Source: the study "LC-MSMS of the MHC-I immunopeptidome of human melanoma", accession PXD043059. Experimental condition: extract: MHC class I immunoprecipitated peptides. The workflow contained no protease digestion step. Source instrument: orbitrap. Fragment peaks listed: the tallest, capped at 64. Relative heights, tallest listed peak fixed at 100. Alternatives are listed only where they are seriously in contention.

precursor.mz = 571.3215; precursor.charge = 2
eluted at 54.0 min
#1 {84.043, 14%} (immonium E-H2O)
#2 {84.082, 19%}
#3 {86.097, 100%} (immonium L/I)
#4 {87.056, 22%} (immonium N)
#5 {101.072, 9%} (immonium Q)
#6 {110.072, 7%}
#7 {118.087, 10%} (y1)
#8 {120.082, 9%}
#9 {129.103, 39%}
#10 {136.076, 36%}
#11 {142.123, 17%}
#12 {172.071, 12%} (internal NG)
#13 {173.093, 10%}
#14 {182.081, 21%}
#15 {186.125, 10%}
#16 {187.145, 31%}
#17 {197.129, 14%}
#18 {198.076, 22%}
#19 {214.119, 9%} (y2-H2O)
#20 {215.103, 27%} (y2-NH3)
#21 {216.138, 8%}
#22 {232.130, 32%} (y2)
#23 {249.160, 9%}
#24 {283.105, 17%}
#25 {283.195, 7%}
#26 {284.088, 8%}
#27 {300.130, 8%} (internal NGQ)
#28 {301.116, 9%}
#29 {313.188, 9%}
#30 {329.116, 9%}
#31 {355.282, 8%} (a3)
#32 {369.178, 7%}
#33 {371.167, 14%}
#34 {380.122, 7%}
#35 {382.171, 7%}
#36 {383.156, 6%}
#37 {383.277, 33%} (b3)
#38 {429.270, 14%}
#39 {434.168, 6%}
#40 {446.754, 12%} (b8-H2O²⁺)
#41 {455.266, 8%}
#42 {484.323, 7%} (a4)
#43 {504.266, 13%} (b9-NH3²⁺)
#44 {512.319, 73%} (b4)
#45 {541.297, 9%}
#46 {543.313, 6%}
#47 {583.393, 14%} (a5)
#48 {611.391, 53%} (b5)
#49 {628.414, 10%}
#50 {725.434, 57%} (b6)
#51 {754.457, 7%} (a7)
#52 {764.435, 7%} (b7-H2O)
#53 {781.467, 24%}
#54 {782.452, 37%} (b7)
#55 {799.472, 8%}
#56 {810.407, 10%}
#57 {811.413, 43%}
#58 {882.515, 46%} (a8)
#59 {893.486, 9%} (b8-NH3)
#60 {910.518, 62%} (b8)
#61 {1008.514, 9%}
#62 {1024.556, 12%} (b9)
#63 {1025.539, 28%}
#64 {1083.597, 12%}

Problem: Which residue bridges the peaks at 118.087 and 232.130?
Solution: The two peaks differ by 114.043; this matches asparagine (N), residue mass 114.043.

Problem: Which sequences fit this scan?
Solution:
- RLIEVNGQNV: near certain

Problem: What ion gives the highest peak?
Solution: What appears at m/z 86.097 is immonium L/I, namely the immonium ion of leucine or isoleucine.

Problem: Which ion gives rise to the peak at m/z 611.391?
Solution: The identity of the m/z 611.391 peak is b5: the first 5 residues (RLIEV), charge 1+.